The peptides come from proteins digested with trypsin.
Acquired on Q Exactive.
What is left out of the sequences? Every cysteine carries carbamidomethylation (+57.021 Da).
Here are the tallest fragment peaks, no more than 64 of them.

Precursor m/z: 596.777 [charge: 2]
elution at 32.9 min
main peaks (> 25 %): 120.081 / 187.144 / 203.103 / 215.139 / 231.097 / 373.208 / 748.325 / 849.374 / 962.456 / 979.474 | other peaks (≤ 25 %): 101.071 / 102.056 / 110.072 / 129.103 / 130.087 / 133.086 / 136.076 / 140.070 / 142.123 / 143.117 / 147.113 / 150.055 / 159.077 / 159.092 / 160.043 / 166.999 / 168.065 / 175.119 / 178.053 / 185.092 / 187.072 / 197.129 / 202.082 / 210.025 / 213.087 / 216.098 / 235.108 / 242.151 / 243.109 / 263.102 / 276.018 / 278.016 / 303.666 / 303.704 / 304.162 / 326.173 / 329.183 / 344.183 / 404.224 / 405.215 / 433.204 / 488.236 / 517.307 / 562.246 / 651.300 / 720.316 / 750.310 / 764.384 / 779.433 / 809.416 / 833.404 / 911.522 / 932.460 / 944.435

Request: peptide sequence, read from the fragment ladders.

Precursor m/z 596.777, charge 2+, neutral mass 1191.539 Da.

y series, read from the C-terminus, starting from water plus a proton (19.018):
y1 175.119: +156.101 = R
y2 304.162: +129.043 = E
y3 433.204: +129.042 = E
y4 562.246: +129.042 = E
y5 748.325: +186.079 = W
y6 849.374: +101.049 = T
y7 962.456: +113.082 = L/I
From the end of the y ladder to the whole peptide (MH+): 230.09 = perhaps E + T, or M + V (order unknown)

b series, N-terminal end first, starting from the mass of a proton (1.007):
b2 231.097: +230.090 = perhaps E + T, or M + V (order unknown)
b3 344.183: +113.086 = L/I

Together the steps give <gap 230.090>LTWEEER, with each open stretch written as its mass. Leu and Ile weigh the same, so both are written L.

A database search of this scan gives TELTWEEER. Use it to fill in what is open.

- TE: calculated 230.090, observed 230.090
Total: 1191.541 Da calculated, 1191.539 Da from the precursor.

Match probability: 0.99
Labelled peaks: Imm-E (102.056), Imm-W (159.092), y1 (175.119), int LT-CO (187.144), int LT-H2O (197.129), a2 (203.103), b2-H2O (213.087), int LT (215.139), b2 (231.097), y2 (304.162), b3-H2O (326.173), b3 (344.183), y3 (433.204), y4 (562.246), y5 (748.325), y6 (849.374), y7 (962.456)